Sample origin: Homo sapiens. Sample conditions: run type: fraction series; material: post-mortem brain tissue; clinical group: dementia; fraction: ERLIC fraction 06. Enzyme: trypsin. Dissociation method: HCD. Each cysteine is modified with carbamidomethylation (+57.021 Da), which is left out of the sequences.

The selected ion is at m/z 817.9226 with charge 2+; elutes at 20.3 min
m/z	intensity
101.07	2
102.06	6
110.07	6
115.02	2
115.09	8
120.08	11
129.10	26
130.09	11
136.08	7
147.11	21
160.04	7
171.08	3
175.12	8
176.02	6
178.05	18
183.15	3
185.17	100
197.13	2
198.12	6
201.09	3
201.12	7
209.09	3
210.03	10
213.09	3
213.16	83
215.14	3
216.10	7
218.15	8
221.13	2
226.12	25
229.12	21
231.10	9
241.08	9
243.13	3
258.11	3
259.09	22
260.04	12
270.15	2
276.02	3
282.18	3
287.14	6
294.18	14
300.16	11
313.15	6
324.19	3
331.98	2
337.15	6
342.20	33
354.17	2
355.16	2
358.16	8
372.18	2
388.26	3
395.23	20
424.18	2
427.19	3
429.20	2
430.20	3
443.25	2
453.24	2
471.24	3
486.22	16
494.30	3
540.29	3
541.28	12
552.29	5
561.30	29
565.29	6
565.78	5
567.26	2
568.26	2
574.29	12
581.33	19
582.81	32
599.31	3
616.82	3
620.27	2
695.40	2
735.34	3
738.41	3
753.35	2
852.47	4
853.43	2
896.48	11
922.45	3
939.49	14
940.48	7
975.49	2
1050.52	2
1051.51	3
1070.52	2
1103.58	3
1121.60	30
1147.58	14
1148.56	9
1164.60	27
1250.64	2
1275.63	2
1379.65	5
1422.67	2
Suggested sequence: IVEEPQSNR[Deamidated]SVTFK (confidence 75%); else IVEEPQSN[Deamidated]RSVTFK (confidence 25%)
Localization is not certain.
From protein: Serine/threonine-protein kinase OSR1 (OXSR1, O95747)
Ions assigned for the first candidate:
147.11  y1
294.18  y2
395.23  y3
494.30  y4
581.33  y5
738.41  y6
939.49  y8
1164.60  y10
582.81  y10²⁺
213.16  b2
342.20  b3
471.24  b4
129.10  y1-H2O
130.09  y1-NH3
1050.52  y9-NH3
1147.58  y10-NH3
574.29  y10-NH3²⁺
1275.63  y11-H2O
324.19  b3-H2O
453.24  b4-H2O
185.17  a2
443.25  a4
198.12  internal PQ-CO
201.12  internal VT
216.10  internal QS
226.12  internal PQ
229.12  internal VE
231.10  internal EE-CO
241.08  internal EE-H2O
259.09  internal EE
313.15  internal PQS
337.15  internal EPQ-H2O
355.16  internal EPQ
358.16  internal VEE
427.19  internal PQSN
101.07  imm(Q)
102.06  imm(E)
120.08  imm(F)